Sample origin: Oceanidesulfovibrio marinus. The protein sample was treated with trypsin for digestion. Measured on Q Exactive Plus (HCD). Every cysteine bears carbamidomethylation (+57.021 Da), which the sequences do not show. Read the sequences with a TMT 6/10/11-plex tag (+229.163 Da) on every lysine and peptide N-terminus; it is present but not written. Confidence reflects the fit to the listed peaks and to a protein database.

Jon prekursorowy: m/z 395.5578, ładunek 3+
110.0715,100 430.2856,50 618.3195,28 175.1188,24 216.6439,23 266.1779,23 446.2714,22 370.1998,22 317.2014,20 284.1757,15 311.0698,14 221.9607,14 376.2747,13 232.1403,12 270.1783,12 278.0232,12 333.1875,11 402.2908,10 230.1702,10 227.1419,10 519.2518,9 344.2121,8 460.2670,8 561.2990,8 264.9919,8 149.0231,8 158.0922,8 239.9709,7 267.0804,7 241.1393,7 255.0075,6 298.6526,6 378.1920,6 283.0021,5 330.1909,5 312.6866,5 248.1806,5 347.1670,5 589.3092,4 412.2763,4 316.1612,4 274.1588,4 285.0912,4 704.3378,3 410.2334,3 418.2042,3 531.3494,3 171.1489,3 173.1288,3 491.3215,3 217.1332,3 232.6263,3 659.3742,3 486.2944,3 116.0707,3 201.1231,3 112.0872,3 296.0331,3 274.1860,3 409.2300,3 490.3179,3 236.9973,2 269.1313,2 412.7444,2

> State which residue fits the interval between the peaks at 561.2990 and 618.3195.
They sit 57.0205 apart, and that matches glycine (G) (residue mass 57.0215).

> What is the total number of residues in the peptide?
A total of 9 residues.

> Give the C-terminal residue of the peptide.
Arginine, R.

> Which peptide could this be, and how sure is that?
SLHGDISAR - firm

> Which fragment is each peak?
ion	m/z
H immonium	110.0715
R-NH3 immonium	112.0872
y(1)-NH3	158.0922
int(IS-CO)	173.1288
y(1)	175.1188
int(IS)	201.1231
whole tag	230.1702
b(3)(2+)	284.1757
b(4)(2+)	312.6866
y(3)-NH3	316.1612
b(1)	317.2014
y(3)	333.1875
b(5)(2+)	370.1998
y(7)(2+)	378.1920
a(2)	402.2908
b(2)-H2O	412.2763
b(2)	430.2856
y(4)	446.2714
y(5)	561.2990
y(6)	618.3195

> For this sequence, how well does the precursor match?
The theoretical m/z is 395.5577, which gives an error of +0.3 ppm.

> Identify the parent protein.
YicC family protein (DQK91_20620, A0A6P1ZB56), residues 171 to 179 (not unique: other genes encoding it, 1).

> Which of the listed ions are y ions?
y1, y3, y4, y5, y6 and y7.

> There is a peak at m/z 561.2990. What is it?
The peak at m/z 561.2990 is assigned to y(5), which represents the last 5 residues (DISAR), charge 1+.